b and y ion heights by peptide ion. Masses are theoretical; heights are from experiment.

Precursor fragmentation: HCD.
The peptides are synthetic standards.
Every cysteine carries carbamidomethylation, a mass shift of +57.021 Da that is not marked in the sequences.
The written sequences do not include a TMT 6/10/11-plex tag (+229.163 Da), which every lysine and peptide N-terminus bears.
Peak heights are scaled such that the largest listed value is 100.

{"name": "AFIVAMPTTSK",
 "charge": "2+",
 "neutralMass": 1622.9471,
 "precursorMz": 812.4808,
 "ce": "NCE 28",
 "peakList": [[301.21, 20, "b1"], [376.28, 10, "y1"], [448.28, 23, "b2"], [463.31, 8, "y2"], [561.36, 41, "b3"], [564.36, 7, "y3"], [660.43, 52, "b4"], [665.40, 3, "y4"], [731.47, 48, "b5"], [762.46, 100, "y5"], [862.51, 67, "b6"], [893.50, 32, "y6"], [964.53, 40, "y7"], [1063.60, 20, "y8"], [1176.69, 8, "y9"], [1248.69, 1, "b10"], [1323.75, 6, "y10"]]}

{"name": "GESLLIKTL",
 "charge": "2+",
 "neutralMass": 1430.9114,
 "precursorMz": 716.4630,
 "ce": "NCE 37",
 "peakList": [[287.19, 14, "b1"], [416.23, 40, "b2"], [503.27, 29, "b3"], [590.41, 56, "y3"], [600.39, 100, "b7^2+"], [616.35, 49, "b4"], [650.92, 52, "b8^2+"], [703.49, 43, "y4"], [729.43, 90, "b5"], [816.58, 24, "y5"], [842.52, 54, "b6"], [929.66, 11, "y6"], [1016.69, 19, "y7"], [1145.73, 8, "y8"]]}

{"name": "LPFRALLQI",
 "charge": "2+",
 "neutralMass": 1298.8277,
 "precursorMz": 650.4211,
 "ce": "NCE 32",
 "peakList": [[260.16, 9, "y2"], [343.25, 100, "b1"], [372.24, 9, "b4^2+"], [464.30, 9, "b6^2+"], [520.84, 14, "b7^2+"], [584.87, 55, "b8^2+"], [957.59, 77, "y8"], [1040.68, 9, "b7"]]}

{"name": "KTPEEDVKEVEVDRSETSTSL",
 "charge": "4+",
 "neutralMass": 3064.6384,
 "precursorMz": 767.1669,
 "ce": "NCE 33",
 "peakList": [[132.10, 25, "y1"], [219.13, 50, "y2"], [344.74, 50, "b2^2+"], [579.82, 100, "b6^2+"], [582.01, 50, "b9^3+"], [658.05, 25, "b11^3+"], [729.41, 50, "b13^3+"], [954.51, 25, "y15^2+"]]}